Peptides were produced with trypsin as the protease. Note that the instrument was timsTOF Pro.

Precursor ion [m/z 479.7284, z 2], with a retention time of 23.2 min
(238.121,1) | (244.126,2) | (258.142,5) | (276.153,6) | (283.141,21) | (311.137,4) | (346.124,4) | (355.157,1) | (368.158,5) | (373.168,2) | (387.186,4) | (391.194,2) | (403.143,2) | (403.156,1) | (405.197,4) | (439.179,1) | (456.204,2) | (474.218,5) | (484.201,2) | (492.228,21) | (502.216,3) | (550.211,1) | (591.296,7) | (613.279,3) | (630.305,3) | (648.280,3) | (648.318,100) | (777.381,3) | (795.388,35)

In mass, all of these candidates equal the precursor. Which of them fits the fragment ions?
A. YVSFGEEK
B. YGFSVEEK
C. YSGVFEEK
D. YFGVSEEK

Option D.

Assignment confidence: 99%
Interpreted peaks: 276.153 is y2 | 405.197 is y3 | 492.228 is y4 | 591.296 is y5 | 648.318 is y6 | 795.388 is y7 | 311.137 is b2 | 368.158 is b3 | 258.142 is y2-H2O | 387.186 is y3-H2O | 474.218 is y4-H2O | 630.305 is y6-H2O | 777.381 is y7-H2O | 283.141 is a2 | 244.126 is int. GVS | 346.124 is int. SEE | 373.168 is int. GVSE | 391.194 is int. FGVS